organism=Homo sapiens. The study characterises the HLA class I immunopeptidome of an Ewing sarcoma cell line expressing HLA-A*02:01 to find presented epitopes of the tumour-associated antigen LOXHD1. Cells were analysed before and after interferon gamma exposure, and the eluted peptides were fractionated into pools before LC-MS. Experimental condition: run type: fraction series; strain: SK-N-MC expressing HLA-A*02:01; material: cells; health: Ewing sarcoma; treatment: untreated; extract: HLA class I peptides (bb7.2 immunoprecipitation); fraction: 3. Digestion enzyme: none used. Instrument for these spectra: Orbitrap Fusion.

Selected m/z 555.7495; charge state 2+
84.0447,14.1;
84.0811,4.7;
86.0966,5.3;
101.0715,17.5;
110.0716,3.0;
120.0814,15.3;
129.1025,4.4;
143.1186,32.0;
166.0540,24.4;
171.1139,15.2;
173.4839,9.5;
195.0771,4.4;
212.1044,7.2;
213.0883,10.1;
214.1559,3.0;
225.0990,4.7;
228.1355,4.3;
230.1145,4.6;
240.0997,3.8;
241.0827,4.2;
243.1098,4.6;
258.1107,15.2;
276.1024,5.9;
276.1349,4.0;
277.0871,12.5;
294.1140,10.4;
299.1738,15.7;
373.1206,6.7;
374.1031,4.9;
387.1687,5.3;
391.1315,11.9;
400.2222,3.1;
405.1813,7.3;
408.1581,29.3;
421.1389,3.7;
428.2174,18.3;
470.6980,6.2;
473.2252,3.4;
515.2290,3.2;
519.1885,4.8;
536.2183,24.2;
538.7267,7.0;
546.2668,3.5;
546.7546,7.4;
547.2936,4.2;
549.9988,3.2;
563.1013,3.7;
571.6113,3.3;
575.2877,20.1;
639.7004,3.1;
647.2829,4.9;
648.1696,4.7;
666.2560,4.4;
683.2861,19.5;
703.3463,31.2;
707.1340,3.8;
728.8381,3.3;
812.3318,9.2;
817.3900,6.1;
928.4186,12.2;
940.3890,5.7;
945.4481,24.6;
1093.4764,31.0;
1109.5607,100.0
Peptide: AVQEFQNQM[Oxidation] 0.99
Mods: oxidation on M9 | Elemental formula: C46H71N13O17S
Peak assignments:
166.0540	y1 +M[Oxidation]
294.1140	y2 +Q
408.1581	y3 +N
536.2183	y4 +Q
683.2861	y5 +F
812.3318	y6 +E
940.3890	y7 +Q
171.1139	b2 +AV
299.1738	b3 +Q
428.2174	b4 +E
575.2877	b5 +F
703.3463	b6 +Q
817.3900	b7 +N
945.4481	b8 +Q
230.1145	y2-CH4SO
276.1024	y2-H2O
277.0871	y2-NH3
391.1315	y3-NH3
519.1885	y4-NH3
666.2560	y5-NH3
928.4186	b8-NH3
143.1186	a2
400.2222	a4
547.2936	a5
228.1355	int(VQ)
240.0997	int(QE-H2O)
243.1098	int(QN)
258.1107	int(QE)
276.1349	int(FQ)
387.1687	int(QEF-H2O)
405.1813	int(QEF)
84.0447	immonium E-H2O
101.0715	immonium Q
120.0814	immonium F